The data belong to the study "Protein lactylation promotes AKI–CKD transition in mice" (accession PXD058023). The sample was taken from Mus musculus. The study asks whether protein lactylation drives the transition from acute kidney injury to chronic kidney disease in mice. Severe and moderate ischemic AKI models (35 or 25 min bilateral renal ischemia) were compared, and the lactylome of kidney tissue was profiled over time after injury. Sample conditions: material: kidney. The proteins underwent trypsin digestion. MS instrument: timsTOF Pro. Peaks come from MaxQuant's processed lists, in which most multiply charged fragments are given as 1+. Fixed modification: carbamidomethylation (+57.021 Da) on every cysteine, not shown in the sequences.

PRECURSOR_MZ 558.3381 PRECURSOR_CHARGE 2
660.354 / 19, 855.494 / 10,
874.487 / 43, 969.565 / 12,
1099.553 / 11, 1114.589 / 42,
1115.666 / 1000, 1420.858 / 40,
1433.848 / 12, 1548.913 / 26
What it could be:
1) KLK(+86.04)VEGLDK | 0.35
Neutral mass: 1114.662 Da
Peak labels:
y6	660.354
y7	874.487
b8	969.565
precursor	1115.666